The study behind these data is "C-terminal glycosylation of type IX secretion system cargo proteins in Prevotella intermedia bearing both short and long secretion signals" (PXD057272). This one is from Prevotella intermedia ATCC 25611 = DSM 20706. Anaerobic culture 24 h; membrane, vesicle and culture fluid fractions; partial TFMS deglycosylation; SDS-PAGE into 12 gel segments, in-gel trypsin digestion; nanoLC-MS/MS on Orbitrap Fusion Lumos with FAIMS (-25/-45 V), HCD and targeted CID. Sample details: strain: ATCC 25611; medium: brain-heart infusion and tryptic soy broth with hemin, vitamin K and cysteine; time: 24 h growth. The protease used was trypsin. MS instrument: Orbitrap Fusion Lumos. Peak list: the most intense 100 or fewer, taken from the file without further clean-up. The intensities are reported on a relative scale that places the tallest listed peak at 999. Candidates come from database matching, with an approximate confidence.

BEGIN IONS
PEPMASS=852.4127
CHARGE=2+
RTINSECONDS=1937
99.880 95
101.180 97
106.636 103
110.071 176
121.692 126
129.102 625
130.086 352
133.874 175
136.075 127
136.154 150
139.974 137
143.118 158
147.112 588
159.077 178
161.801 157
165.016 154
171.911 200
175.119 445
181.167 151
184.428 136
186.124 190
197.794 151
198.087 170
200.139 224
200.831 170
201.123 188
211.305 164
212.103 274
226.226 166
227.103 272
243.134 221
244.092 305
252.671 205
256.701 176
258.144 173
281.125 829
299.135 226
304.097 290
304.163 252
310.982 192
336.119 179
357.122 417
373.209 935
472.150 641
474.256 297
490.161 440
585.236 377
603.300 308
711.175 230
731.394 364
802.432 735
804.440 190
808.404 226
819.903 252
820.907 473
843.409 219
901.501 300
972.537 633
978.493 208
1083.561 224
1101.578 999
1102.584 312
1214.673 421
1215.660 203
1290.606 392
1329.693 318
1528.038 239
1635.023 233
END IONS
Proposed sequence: EGGMDIEAVAKETPEK
How sure: 0.99
Modifications: none
Calculated monoisotopic mass: 1702.8084 Da
Precursor error: +1.5 ppm
Share of listed intensity explained: 56%
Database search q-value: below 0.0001
Source protein: Succinate--CoA ligase [ADP-forming] subunit beta (sucC, A0A1P8JJ18)
Observed mass: 1702.811 Da
Order taken from the database: E1-G3, P14-E15
Peak identities: y10 = 1101.578, y3 = 373.209, y7 = 802.432, b5-H2O = 472.150, y9 = 972.537, y1-H2O = 129.102, y1 = 147.112, b5 = 490.161, y11 = 1214.673, b4-H2O = 357.122, b6-H2O = 585.236, y6 = 731.394, y1-NH3 = 130.086, y12 = 1329.693, y10 iso1 = 1102.584, y5 = 603.300, b3 = 244.092, y8 = 901.501, y4 = 474.256, int GMD = 304.097, int PE = 227.103, y10-H2O = 1083.561, int AK = 200.139, int IE = 243.134, precursor-H2O++ = 843.409, a2 = 159.077, y2-H2O = 258.144